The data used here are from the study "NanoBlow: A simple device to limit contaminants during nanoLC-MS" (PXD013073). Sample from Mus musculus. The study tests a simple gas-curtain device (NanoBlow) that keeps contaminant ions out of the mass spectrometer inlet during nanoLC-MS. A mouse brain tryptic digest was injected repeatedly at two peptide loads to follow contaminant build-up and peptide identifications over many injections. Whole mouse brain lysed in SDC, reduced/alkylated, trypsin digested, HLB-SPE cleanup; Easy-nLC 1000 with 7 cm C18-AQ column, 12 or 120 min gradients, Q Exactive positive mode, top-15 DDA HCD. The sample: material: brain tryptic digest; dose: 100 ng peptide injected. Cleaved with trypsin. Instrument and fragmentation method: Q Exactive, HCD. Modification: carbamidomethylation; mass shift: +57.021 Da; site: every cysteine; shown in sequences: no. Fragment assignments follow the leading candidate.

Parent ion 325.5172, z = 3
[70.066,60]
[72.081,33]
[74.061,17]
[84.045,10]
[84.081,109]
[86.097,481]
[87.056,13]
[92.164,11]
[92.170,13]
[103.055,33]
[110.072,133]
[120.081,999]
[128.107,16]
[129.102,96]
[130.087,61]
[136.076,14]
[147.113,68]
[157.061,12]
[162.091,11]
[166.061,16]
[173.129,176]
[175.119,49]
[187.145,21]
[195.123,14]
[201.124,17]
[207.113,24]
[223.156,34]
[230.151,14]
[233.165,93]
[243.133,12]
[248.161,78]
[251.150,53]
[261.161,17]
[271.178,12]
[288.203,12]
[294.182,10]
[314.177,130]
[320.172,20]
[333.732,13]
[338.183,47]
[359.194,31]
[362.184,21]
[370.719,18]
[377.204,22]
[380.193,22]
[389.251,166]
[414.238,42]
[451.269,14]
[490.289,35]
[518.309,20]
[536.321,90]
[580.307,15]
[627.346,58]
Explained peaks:
147.113 → y1 +K
74.061 → y1++
248.161 → y2 +T
377.204 → y3 +E
490.289 → y4 +I
627.346 → y5 +H
314.177 → y5++
370.719 → y6++ +I
414.238 → y7++ +S
243.133 → b4++
129.102 → y1-H2O
130.087 → y1-NH3
230.151 → y2-H2O
359.194 → y3-H2O
207.113 → a2
173.129 → internal SI-CO
201.124 → internal SI
223.156 → internal IH-CO
251.150 → internal IH
320.172 → internal SIH-H2O
338.183 → internal SIH
362.184 → internal HIE-H2O
380.193 → internal HIE
451.269 → internal SIHI
84.045 → imm(E-H2O)
84.081 → imm(K-NH3)
86.097 → imm(L/I)
110.072 → imm(H)
120.081 → imm(F)
Suggested sequence: FSIHIETK 99%
PTMs: none
Intensity explained: 79%
Observed mass: 973.530 Da
Order not shown by the fragments: none